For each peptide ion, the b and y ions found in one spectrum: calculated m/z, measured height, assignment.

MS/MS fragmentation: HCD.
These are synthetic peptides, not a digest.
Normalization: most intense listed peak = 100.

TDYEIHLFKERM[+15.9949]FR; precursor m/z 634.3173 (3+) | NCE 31
m=217.082;h=71 (b2)
m=235.115;h=2 (y3^2)
m=380.145;h=23 (b3)
m=441.734;h=2 (y6^2)
m=509.188;h=19 (b4)
m=515.269;h=9 (y7^2)
m=571.811;h=15 (y8^2)
m=622.272;h=5 (b5)
m=625.324;h=2 (y4)
m=640.340;h=66 (y9^2)
m=696.882;h=78 (y10^2)
m=761.403;h=77 (y11^2)
m=842.935;h=100 (y12^2)
m=882.461;h=4 (y6)
m=900.448;h=32 (y13^2)

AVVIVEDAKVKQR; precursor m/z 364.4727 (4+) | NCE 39
m=171.113;h=51 (b2)
m=175.119;h=84 (y1)
m=216.140;h=1 (y3^2)
m=270.181;h=33 (b3)
m=303.178;h=25 (y2)
m=329.722;h=17 (y5^2)
m=365.240;h=30 (y6^2)
m=383.265;h=3 (b4)
m=422.754;h=22 (y7^2)
m=431.272;h=71 (y3)
m=487.275;h=18 (y8^2)
m=530.341;h=100 (y4)
m=536.809;h=13 (y9^2)
m=658.436;h=32 (y5)
m=729.473;h=29 (y6)
m=844.500;h=30 (y7)
m=973.543;h=20 (y8)
m=1072.611;h=3 (y9)

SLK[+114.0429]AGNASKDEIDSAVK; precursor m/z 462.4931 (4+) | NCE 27
m=147.113;h=32 (y1)
m=201.123;h=33 (b2)
m=202.629;h=4 (y4^2)
m=222.134;h=10 (b3^2)
m=246.181;h=16 (y2)
m=257.653;h=4 (b4^2)
m=260.142;h=4 (y5^2)
m=317.218;h=13 (y3)
m=404.250;h=49 (y4)
m=443.261;h=30 (b3)
m=502.767;h=13 (y9^2)
m=514.298;h=8 (b4)
m=519.277;h=100 (y5)
m=543.781;h=4 (b10^2)
m=546.283;h=43 (y10^2)
m=549.616;h=64 (y15^3)
m=571.320;h=7 (b5)
m=581.801;h=50 (y11^2)
m=587.311;h=9 (y16^3)
m=608.302;h=22 (b11^2)
m=632.361;h=16 (y6)
m=638.823;h=28 (y12^2)
m=667.333;h=49 (y13^2)
m=685.363;h=6 (b6)
m=702.852;h=38 (y14^2)
m=722.357;h=3 (b13^2)
m=761.404;h=13 (y7)
m=876.431;h=36 (y8)
m=1004.526;h=5 (y9)
m=1091.558;h=4 (y10)

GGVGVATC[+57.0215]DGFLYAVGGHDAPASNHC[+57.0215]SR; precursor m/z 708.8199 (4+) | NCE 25
m=136.074;h=14 (immonium Y)
m=214.119;h=9 (b3)
m=271.140;h=77 (b4)
m=370.208;h=58 (b5)
m=441.246;h=14 (b6)
m=488.885;h=7 (y14^3)
m=500.225;h=9 (y9^2)
m=683.289;h=58 (y13^2)
m=710.985;h=9 (y20^3)
m=732.823;h=42 (y14^2)
m=764.329;h=72 (y21^3)
m=768.342;h=58 (y15^2)
m=798.011;h=67 (y22^3)
m=821.690;h=95 (y23^3)
m=849.874;h=100 (y16^2)
m=873.720;h=14 (y25^3)
m=874.372;h=28 (b10)
m=906.416;h=47 (y17^2)
m=928.405;h=12 (y8)
m=979.950;h=12 (y18^2)
m=1008.461;h=35 (y19^2)
m=1065.974;h=67 (y20^2)
m=1134.525;h=9 (b12)
m=1145.990;h=30 (y21^2)